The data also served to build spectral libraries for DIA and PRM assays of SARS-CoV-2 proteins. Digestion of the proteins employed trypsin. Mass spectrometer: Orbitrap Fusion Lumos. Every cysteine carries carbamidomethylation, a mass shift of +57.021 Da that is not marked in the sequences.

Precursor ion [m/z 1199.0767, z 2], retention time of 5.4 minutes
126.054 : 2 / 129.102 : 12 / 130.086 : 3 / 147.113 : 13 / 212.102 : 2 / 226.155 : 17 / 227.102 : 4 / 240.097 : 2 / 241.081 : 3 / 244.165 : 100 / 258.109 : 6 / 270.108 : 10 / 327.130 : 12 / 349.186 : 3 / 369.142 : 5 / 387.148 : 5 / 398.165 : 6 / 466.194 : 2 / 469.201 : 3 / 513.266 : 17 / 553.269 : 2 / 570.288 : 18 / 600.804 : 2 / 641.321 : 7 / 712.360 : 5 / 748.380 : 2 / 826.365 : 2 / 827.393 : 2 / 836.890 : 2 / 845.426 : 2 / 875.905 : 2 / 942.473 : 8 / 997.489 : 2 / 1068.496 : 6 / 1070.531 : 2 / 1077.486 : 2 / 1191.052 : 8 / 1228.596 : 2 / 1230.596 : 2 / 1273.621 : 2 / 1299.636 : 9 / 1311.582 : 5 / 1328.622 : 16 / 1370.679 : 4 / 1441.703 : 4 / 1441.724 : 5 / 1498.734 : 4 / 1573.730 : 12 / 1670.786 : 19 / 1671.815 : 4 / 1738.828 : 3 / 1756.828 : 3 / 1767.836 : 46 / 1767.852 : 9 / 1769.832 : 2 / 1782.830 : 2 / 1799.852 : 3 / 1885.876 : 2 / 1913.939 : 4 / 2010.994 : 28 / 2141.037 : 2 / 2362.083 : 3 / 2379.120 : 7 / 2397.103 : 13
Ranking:
- QEEPPPGPQRPDQSAAAAGPGDPK [0.90]
Chemical formula: C101H157N31O37; Calculated monoisotopic mass: 2396.1357 Da; Precursor error: +1.3 ppm; Matched intensity: 62%; Stretches of unproven order: Q1-E2, P5-D12, Q13-A16, P20-D22
Matched peaks: 129.102 -> y1-H2O, 130.086 -> y1-NH3, 147.113 -> y1, 212.102 -> internal GPG, 226.155 -> y2-H2O, 227.102 -> internal EP, 240.097 -> b2-H2O, 241.081 -> b2-NH3, 244.165 -> y2, 258.109 -> b2, 270.108 -> internal PGD, 327.130 -> internal GPGD, 349.186 -> internal PPPG, 369.142 -> b3-H2O, 387.148 -> b3, 466.194 -> b4-H2O, 513.266 -> y5, 570.288 -> y6, 641.321 -> y7, 712.360 -> y8, 997.489 -> y21-NH3^2, 1068.496 -> b22-H2O^2, 1070.531 -> y22^2, 1077.486 -> b22^2, 1311.582 -> b12-NH3, 1328.622 -> b12, 1738.828 -> b17-H2O, 1756.828 -> b17, 1799.852 -> y19-NH3, 1913.939 -> y20, 2010.994 -> y21